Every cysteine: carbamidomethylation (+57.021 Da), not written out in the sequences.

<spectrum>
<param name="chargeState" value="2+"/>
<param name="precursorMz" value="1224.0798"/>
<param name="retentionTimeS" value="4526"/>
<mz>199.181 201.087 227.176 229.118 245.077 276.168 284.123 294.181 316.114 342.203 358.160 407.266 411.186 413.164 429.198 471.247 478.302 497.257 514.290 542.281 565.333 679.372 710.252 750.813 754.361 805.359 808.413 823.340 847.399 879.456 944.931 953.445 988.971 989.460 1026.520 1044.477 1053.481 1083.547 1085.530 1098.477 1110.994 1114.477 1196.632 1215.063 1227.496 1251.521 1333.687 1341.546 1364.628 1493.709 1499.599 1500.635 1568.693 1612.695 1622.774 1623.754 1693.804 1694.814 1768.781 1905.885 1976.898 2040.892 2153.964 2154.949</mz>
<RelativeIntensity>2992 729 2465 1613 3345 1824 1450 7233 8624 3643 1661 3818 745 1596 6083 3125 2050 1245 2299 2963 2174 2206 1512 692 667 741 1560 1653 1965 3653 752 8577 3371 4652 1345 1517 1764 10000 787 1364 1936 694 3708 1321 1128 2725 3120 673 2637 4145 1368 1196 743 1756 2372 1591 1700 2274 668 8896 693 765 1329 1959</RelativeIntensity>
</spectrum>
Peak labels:
199.181 a2
201.087 internal-EA
227.176 b2
229.118 internal-LD
245.077 internal-DE
276.168 y2-H2O
284.123 internal-APD
294.181 y2
316.114 internal-DEA
342.203 b3
358.160 internal-LDE
407.266 y3
413.164 internal-DEAP
429.198 internal-LDEA
471.247 b4
478.302 y4
514.290 a5
542.281 b5
565.333 y5
679.372 y6
710.252 internal-PDAECH
754.361 b7
808.413 y7
847.399 y15^2+
879.456 y8
944.931 y17-NH3^2+
953.445 y17^2+
988.971 y18^2+
1026.520 y9
1044.477 y19-H2O^2+
1053.481 y19^2+
1083.547 y10
1110.994 y20^2+
1114.477 b10
1196.632 y11
1215.063 prec-H2O^2+
1251.521 b11
1333.687 y12
1364.628 b12
1493.709 y13
1568.693 b14
1622.774 y14
1693.804 y15
1694.814 y15 iso1
1768.781 b16
1905.885 y17
1976.898 y18
2040.892 b19
2153.964 b20
Sequence: LLDEAPDAECHLGFAENSALFK
Conf.: confident
Modifications: only the fixed ones | Calculated monoisotopic mass: 2446.1475 Da | Precursor mass error: -1.0 ppm | Intensity explained: 87% | Source protein: Beta sliding clamp (dnaN, Q1DFQ6) | Neutral mass: 2446.145 Da | Residues the ladder does not order: P6-D7, F21-K22

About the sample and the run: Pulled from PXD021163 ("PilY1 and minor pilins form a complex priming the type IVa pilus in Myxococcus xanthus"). Sample source (organism): Myxococcus xanthus DK 1622. Sample conditions: strain: DK1622 derivative. Digestion of the proteins employed trypsin. The measurements were made on Q Exactive.